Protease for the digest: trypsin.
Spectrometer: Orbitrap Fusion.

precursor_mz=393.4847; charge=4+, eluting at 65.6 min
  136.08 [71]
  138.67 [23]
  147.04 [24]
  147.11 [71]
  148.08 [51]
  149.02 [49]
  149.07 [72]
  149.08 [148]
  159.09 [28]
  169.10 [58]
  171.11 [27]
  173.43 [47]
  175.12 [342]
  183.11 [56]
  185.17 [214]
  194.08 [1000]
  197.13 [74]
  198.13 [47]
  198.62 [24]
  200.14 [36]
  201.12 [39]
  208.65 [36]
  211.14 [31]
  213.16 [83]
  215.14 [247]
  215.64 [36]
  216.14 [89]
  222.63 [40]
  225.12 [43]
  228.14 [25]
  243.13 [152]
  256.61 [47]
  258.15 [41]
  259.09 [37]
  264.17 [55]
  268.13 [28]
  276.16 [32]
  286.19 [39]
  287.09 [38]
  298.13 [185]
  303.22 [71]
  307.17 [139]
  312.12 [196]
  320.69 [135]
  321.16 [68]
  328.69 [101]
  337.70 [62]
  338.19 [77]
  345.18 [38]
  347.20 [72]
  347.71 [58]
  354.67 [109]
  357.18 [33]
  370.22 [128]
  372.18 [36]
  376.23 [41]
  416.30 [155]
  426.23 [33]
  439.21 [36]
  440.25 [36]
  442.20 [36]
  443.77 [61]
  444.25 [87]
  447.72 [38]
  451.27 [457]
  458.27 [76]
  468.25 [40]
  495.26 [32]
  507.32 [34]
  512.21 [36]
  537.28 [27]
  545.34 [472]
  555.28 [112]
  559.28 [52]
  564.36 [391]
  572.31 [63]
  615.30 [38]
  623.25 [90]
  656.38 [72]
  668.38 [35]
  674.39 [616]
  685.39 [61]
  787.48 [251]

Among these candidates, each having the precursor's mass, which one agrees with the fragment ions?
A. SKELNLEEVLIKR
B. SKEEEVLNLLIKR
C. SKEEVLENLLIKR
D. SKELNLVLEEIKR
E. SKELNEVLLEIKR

D, namely SKELNLVLEEIKR. In terms of matched b and y ions, the counts are 10 for A, 6 for B, 6 for C, 14 for D and 9 for E.

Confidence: confident
Ion assignments: y1 (175.12), y2 (303.22), y3 (416.30), y3^2 (208.65), y4 (545.34), y5 (674.39), y5^2 (337.70), y6 (787.48), y7^2 (443.77), b2 (216.14), b3 (345.18), b4 (458.27), b5 (572.31), b6 (685.39), y2-NH3 (286.19), y3-NH3^2 (200.14), y4-H2O^2 (264.17), y5-H2O (656.38), y5-H2O^2 (328.69), b2-H2O (198.13), b4-H2O (440.25), b5-NH3 (555.28), b6-NH3 (668.38), int(ELN) (357.18), int(LEE) (372.18)